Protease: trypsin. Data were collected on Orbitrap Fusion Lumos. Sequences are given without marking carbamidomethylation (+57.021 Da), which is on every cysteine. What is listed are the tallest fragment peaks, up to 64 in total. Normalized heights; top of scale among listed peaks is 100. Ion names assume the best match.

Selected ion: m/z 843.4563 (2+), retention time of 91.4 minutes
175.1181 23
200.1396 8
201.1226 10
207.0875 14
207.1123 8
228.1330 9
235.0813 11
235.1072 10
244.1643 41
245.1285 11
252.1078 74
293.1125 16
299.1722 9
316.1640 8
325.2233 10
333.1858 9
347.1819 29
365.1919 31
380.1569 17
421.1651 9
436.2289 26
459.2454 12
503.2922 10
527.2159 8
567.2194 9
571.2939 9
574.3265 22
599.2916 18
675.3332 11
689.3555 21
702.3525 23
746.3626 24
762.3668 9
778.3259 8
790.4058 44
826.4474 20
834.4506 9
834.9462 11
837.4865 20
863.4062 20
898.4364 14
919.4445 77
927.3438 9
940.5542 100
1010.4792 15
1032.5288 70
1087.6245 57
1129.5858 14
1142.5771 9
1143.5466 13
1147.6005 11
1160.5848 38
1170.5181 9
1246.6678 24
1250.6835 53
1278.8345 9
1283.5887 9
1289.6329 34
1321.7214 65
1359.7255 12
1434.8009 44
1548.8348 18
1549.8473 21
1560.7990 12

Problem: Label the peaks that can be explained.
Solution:
- y1+ +R, 175.1181
- y5+, 503.2922
- y9+, 940.5542
- y10+ +F, 1087.6245
- y11+ +Y, 1250.6835
- y12+ +A, 1321.7214
- y13+ +I, 1434.8009
- y14+ +N, 1548.8348
- b2+ +HN, 252.1078
- b3+ +I, 365.1919
- b4+ +A, 436.2289
- b5+ +Y, 599.2916
- b6+ +F, 746.3626
- b2-NH3+, 235.0813
- b3-H2O+, 347.1819
- a5+, 571.2939
- parent-H2O++, 834.4506
- parent-NH3++, 834.9462
- int. NI-CO, 200.1396
- int. NI, 228.1330
- int. FP, 245.1285
- int. NIA, 299.1722
- y14+ isotope, 1549.8473

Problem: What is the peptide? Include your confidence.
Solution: HNIAYFPQIVSVAAR
Posterior probability: 0.99
Probable co-eluting peptide: FSYEQLETDLQASR, charge 2, m/z 843.90; its peaks: b2+ 235.1072, y3+ 333.1858, b4+ 527.2159, y5+ 574.3265, y6+ 689.3555, y7+ 790.4058, y8+ 919.4445, y9+ 1032.5288, y10+ 1160.5848, y11+ 1289.6329